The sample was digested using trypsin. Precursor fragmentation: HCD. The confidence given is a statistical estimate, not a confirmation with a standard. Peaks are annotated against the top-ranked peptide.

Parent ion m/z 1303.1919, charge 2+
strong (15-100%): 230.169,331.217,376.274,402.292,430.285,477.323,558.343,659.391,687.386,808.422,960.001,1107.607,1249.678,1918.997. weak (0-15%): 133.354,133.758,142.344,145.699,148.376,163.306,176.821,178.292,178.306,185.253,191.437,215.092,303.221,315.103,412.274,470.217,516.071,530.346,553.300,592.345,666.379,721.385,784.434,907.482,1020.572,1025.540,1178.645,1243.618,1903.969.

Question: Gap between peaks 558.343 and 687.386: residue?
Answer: Difference 129.043, in line with glutamate (E) (residue mass 129.043).

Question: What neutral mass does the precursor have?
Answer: It is 2604.369 Da, since (m/z − 1.00728) × 2 gives that value.

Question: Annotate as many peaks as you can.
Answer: {"y1": 376.274, "y2": 477.323, "y3": 592.345, "y4": 721.385, "y5": 808.422, "y6": 907.482, "y7": 1020.572, "y8": 1107.607, "y9": 1178.645, "y10": 1249.678, "y17": 1918.997, "y17^2": 960.001, "b1": 331.217, "b2": 430.285, "b3": 558.343, "b4": 687.386, "b5": 784.434, "b8": 1025.540, "b10": 1243.618, "b2-H2O": 412.274, "a1": 303.221, "a2": 402.292, "a3": 530.346, "a4": 659.391, "tag ion": 230.169}

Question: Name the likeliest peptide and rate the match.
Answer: (tmt)-TVQEPPGSMSIAASLVSEDTK(tmt), probability 99%

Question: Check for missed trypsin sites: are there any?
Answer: No missed cleavages.